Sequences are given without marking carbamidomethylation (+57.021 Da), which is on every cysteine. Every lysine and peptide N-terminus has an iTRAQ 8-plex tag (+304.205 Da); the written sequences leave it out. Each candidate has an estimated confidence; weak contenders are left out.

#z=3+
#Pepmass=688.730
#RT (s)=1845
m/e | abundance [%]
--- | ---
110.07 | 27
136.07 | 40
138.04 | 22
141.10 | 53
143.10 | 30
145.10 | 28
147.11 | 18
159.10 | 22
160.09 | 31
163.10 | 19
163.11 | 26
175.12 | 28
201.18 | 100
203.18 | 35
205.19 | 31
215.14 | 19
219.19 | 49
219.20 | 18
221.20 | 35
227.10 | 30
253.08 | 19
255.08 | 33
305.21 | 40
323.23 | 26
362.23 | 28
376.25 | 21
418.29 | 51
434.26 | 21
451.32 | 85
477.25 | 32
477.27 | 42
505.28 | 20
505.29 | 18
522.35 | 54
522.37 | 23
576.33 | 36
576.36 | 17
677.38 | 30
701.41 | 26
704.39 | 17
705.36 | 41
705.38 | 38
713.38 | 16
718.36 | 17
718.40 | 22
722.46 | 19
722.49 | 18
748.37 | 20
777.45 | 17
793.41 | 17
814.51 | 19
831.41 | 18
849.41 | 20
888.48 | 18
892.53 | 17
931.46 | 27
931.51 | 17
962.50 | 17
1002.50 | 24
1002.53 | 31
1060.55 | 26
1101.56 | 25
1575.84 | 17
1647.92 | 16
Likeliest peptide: GN[+0.9840]VQ[+0.9840]PEAVLQTVAK
Probability: 0.95
Runners-up: none in contention
Modifications: deamidation on N2 and deamidation on Q4; Theoretical neutral mass: 2063.1724 Da; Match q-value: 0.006; Species: Arachis hypogaea; Precursor neutral mass: 2063.168 Da
Fragment ions: 362.23 -> b1, 451.32 -> y1, 522.35 -> y2, 576.33 -> b3, 705.36 -> b4, 722.46 -> y4, 931.46 -> b6, 1002.50 -> b7, 1101.56 -> b8

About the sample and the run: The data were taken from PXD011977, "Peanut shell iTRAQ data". The sample derives from Arachis hypogaea. Sample details: run type: fraction series; material: shell; extract: high-pH reversed-phase peptide fraction; itraq channels: mixed treatment conditions. The protease here was trypsin. For these measurements the instrument was TripleTOF 5600.